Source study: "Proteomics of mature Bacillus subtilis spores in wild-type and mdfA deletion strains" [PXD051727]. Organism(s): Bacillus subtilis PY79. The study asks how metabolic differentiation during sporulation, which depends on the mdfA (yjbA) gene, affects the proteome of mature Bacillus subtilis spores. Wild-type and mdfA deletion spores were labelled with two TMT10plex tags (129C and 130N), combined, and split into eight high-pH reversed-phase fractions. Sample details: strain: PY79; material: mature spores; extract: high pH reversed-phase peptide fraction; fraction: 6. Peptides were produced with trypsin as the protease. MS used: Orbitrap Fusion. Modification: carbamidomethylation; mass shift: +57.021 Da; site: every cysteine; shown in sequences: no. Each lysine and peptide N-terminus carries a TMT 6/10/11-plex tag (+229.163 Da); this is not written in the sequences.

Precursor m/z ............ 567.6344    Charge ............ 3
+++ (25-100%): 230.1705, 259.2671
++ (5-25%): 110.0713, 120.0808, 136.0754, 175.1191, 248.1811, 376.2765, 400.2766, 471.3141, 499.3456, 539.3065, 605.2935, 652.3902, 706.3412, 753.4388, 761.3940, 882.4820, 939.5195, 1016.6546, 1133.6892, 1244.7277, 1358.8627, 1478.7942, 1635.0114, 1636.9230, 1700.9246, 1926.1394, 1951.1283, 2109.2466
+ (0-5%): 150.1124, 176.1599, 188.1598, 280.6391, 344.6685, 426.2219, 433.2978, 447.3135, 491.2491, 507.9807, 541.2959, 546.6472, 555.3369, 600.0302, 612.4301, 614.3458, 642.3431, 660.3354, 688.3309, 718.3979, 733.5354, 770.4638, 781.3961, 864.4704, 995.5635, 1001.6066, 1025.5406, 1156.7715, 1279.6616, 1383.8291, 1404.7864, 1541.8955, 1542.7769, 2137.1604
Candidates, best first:
* M[Oxidation]NNTIETILNHR [firm]
Calculated mass: 1699.8878 Da
Precursor mass error: -3.8 ppm
Bond coverage: 9 of 11
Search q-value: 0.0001
Protein match: FMN reductase (NADPH) (nfrA1, P39605)
Residues: 1-12
Residues the ladder does not order: M1-N2, N10-H11
Ion assignments:
ion	m/z
y1	175.1191
y3	426.2219
y4	539.3065
y5	652.3902
y6	753.4388
y7	882.4820
y8	995.5635
b2	491.2491
b3	605.2935
b4	706.3412
y7-18	864.4704
b3-64	541.2959
b4-64	642.3431
b4-18	688.3309
imm. H	110.0713
cleaved tag	230.1705